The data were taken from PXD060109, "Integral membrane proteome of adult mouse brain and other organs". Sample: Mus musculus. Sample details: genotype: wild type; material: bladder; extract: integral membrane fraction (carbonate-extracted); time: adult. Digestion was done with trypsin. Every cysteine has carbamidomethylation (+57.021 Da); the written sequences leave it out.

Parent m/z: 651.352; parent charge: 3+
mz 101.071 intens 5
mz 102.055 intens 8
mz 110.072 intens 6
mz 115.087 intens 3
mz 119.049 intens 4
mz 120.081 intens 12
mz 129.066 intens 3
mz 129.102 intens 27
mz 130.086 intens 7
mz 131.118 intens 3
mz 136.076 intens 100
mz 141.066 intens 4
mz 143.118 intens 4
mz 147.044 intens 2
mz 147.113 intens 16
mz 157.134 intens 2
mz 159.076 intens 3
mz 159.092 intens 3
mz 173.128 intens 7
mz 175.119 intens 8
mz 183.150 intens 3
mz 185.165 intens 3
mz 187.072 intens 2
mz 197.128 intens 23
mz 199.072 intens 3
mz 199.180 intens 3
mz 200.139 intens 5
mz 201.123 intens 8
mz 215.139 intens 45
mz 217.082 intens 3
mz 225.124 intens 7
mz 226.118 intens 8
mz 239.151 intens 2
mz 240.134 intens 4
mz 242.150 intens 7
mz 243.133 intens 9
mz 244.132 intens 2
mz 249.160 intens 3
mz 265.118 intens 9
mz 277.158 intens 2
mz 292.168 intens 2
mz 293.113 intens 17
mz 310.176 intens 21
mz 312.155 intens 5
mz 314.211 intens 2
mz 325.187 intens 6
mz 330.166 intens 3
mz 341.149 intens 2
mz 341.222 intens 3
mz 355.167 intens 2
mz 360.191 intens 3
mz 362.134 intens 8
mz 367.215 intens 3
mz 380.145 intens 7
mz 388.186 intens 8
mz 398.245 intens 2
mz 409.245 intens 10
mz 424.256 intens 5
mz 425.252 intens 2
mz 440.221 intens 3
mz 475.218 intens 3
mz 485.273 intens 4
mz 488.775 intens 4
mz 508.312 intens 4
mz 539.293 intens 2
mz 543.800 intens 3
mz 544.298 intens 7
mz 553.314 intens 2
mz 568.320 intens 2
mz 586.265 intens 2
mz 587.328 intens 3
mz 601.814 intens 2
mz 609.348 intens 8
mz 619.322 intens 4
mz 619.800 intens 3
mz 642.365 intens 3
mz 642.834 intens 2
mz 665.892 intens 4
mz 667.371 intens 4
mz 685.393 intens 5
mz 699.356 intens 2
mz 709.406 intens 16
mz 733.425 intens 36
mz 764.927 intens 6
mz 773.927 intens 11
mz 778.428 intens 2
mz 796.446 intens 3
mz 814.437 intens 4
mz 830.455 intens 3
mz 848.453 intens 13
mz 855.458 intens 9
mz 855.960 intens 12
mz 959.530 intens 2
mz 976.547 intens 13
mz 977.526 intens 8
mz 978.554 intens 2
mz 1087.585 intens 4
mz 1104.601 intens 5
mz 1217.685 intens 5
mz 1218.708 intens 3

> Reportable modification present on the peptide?
No.

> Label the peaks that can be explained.
y(1)	147.113
y(2)	310.176
y(3)	409.245
y(4)	508.312
y(6)	733.425
y(6)^2+	367.215
y(8)	976.547
y(8)^2+	488.775
y(10)	1217.685
y(10)^2+	609.348
y(11)^2+	665.892
y(12)^2+	709.406
y(13)^2+	773.927
y(14)^2+	855.458
b(2)	243.133
b(9)	1104.601
y(1)-H2O	129.102
y(1)-NH3	130.086
y(13)-H2O^2+	764.927
b(2)-H2O	225.124
b(3)-H2O	388.186
b(9)-H2O^2+	543.800
a(1)	102.055
a(2)	215.139
internal SI-CO	173.128
internal ES-H2O	199.072
internal SI	201.123
internal ES	217.082
internal PQ	226.118
internal LQ	242.150
internal YE-CO	265.118
internal YE	293.113
internal ESI-H2O	312.155
internal PQV	325.187
internal ESI	330.166
internal YES-H2O	362.134
internal YES	380.145
internal PQVV	424.256
internal LQKD	485.273
Q immonium	101.071
Y immonium	136.076
y(14)^2+ M+1	855.960

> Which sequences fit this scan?
ELYESILQKDPQVVYK [0.99]

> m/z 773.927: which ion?
m/z: 773.927 | Ion: y(13)^2+ | Description: the last 13 residues (ESILQKDPQVVYK), charge 2+

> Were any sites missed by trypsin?
Uncut after K9; total 1.

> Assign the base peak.
m/z 136.076 is identified as Y immonium, representing the immonium ion of tyrosine.